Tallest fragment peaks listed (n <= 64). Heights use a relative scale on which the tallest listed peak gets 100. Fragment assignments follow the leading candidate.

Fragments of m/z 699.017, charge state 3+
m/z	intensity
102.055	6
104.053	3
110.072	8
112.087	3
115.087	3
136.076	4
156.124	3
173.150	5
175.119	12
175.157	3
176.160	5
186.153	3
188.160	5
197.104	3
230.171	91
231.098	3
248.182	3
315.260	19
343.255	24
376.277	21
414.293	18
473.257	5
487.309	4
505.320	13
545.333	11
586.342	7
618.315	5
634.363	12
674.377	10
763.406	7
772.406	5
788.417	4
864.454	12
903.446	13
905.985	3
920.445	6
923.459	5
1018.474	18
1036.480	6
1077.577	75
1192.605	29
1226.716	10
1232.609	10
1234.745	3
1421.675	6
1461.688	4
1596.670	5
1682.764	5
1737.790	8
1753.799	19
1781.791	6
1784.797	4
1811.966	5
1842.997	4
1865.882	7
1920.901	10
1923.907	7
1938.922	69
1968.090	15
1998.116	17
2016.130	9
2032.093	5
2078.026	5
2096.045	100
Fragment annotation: 102.055 imm(E) | 104.053 imm(M) | 112.087 imm(R-NH3) | 230.171 whole tag | 315.260 a(1) | 343.255 b(1) | 376.277 y(1) | 414.293 b(2) | 487.309 y(2)-H2O | 505.320 y(2) | 545.333 b(3) | 634.363 y(3) | 674.377 b(4) | 763.406 y(4) | 788.417 b(5) | 864.454 y(5) | 903.446 b(6) | 1018.474 b(7) | 1077.577 y(7) | 1192.605 y(8) | 1421.675 y(10) | 1461.688 b(11)
Peptide: (tmt)-IAMENDDGRTEEEK(tmt) - 0.99
Chemical formula: C80[13C]8H145N21[15N]2O33S | Explained intensity: 49% | Bonds covered: 12 of 13 | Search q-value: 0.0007 | Taxon: Homo sapiens | Observed mass: 2094.029 Da | Residues whose order the peaks leave open: G8-R9

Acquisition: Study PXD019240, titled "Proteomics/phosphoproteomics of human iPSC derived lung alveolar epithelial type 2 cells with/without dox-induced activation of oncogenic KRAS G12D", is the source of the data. The sample derives from Homo sapiens. Sample conditions: strain: iPSC line with NKX2-1 GFP and SFTPC tdTomato reporters; material: iPSC-derived alveolar epithelial type 2 cells; genotype: doxycycline-inducible KRAS G12D in AAVS1; extract: whole proteome; tmt mix: doxycycline vs vehicle. Digestion: trypsin. MS used: Q Exactive HF-X. Note that fragments of known charge are reported as if singly charged.